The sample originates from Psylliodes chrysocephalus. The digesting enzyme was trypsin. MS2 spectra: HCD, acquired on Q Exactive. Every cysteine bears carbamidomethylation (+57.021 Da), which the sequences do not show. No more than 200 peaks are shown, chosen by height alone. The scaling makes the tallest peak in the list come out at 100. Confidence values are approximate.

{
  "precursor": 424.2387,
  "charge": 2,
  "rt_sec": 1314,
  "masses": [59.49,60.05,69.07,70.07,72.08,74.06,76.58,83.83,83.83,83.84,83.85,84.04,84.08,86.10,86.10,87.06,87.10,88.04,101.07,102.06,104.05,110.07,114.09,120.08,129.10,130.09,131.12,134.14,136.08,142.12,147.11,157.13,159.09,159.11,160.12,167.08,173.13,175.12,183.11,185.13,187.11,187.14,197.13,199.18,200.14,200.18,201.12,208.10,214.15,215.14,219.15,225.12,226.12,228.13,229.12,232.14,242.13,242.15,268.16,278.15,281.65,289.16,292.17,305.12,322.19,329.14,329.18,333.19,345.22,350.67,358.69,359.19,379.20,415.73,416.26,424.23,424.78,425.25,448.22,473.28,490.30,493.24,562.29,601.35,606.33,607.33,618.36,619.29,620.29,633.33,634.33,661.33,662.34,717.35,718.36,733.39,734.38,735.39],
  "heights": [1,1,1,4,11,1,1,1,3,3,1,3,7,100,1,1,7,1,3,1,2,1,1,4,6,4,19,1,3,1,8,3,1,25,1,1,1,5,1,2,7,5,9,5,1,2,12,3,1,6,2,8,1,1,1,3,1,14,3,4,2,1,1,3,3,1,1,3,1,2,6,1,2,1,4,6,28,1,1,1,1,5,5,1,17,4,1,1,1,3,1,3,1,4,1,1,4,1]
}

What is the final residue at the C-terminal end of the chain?
The residue is lysine (K).

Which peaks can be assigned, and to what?
y1 147.11
y2 278.15
y3 379.20
y4 493.24
y5 606.33
y6 734.38
b2 242.15
y1-H2O 129.10
y1-NH3 130.09
y6-NH3 717.35
y6-H2O++ 358.69
y6-NH3++ 359.19
b2-NH3 225.12
a2 214.15
prec-NH3++ 415.73
LN-CO internal 200.14
LN internal 228.13
LNT internal 329.18
Imm-T 74.06
Imm-Q-NH3 84.04
Imm-K-NH3 84.08
Imm-L/I 86.10
Imm-N 87.06
Imm-Q 101.07
Imm-M 104.05
Imm-L/I isotope 87.10
b2-NH3 isotope 226.12
y5 isotope 607.33
y6-NH3 isotope 718.36
y6 isotope 735.39

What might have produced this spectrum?
LQLNTMK
Conf.: very high
Also possible: none

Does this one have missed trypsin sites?
Missed cleavages: none.

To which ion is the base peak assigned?
The m/z 86.10 peak is Imm-L/I, meaning the immonium ion of leucine or isoleucine.